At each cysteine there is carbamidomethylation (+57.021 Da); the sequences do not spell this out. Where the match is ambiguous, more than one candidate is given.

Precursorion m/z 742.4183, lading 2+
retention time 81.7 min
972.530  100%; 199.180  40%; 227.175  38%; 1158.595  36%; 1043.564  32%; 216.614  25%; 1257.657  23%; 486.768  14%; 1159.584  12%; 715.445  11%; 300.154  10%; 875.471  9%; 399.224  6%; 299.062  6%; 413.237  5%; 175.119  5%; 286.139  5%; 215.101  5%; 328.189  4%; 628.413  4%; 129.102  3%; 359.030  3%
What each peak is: y1 = 175.12, y6 = 628.41, y7 = 715.45, y8 = 875.47, y9 = 972.53, y9++ = 486.77, y10 = 1043.56, y11 = 1158.60, y12 = 1257.66, b2 = 227.18, a2 = 199.18, int VD = 215.10, int VDA = 286.14, int LVD = 328.19, int LVDA = 399.22
Proposed peptide: ILVDAPCSGIGLIR
Probability: 99%
Modifications: only the fixed ones | Elemental formula: C65H114N18O19S | Monoisotopic mass: 1482.8228 Da | Explained intensity: 84% | Bonds covered: 8 of 13 | Organism: Streptococcus mutans | Precursor neutral mass: 1482.822 Da | Order not shown by the fragments: G9-I13

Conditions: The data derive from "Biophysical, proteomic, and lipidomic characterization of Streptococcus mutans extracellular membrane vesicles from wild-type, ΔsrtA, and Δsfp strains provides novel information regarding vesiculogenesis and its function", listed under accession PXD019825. The sample was sourced from Streptococcus mutans serotype C. Sample details: material: cytoplasmic membrane; medium: Terleckyj defined medium; genotype: sfp deletion. Proteolysis was carried out with trypsin. Measurements were performed with Q Exactive HF as the instrument.